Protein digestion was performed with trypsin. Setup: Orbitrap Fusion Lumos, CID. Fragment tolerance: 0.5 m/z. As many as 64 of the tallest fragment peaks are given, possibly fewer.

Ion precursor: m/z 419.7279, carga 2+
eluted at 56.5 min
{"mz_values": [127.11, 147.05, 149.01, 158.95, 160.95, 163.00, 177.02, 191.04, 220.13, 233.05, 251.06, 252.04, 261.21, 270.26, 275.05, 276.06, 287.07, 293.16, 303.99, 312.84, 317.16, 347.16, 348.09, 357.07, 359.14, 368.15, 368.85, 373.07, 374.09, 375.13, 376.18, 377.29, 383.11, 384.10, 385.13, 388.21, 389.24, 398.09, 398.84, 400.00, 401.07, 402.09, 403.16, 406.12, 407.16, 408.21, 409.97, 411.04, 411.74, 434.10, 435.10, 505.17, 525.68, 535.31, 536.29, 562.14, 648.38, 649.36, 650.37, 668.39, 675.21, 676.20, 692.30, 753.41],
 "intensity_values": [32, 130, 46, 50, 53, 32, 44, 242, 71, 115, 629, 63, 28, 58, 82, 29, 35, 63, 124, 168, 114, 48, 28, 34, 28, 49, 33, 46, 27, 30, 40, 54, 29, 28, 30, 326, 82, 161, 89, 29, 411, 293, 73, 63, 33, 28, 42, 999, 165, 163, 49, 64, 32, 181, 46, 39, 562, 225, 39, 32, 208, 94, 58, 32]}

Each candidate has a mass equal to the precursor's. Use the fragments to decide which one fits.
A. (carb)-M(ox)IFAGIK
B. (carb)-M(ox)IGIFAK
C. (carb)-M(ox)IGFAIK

A. Matching b and y ions: 8 for A, 6 for B and 6 for C.

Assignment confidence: 90%
Ions assigned: 411.04 is parent-H2O^2; 648.38 is y6; 388.21 is y4; 191.04 is b1; 649.36 is y6+i; 535.31 is y5; 434.10 is b3-NH3; 147.05 is y1; 303.99 is b2; 317.16 is y3; 389.24 is y4+i; 692.30 is b6; 435.10 is b3-NH3+i; 536.29 is y5+i; 163.00 is a1